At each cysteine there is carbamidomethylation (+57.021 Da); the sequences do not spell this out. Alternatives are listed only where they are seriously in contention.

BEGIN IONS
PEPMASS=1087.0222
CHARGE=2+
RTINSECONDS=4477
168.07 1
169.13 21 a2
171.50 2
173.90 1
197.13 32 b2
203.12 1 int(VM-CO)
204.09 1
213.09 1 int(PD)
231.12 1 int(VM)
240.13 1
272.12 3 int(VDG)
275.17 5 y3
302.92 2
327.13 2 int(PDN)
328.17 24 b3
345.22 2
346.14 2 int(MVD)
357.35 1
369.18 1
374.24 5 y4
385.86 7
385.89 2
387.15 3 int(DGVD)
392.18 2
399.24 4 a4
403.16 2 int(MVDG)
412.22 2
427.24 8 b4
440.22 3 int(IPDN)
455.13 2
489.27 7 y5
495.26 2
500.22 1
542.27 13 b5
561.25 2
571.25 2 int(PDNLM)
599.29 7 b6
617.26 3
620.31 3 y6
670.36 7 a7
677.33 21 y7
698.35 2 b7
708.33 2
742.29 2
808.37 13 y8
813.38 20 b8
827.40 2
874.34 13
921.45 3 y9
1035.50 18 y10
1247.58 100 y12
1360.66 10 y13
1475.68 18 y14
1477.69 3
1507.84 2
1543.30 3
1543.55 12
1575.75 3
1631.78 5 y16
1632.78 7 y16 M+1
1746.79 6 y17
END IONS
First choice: PVMVDGVDIPDNLMGMDVGAK
Est. probability: 0.99
PTMs: none
Chemical formula: C92H153N23O31S3
Monoisotopic mass: 2172.0265 Da
Error: +1.5 ppm
Explained intensity: 83%
Bond coverage: 16 of 20
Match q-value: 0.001
Protein match: Phosphoglycerate kinase (pgk, A0A0B7GTT2)
Residues the ladder does not order: P1-V2, P10-D11, G19-K21

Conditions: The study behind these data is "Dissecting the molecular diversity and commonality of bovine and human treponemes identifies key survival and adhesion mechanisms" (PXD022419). Sample conditions: organism: Treponema phagedenis; material: cell pellet. Digestion was done with trypsin. Instrument = Q Exactive.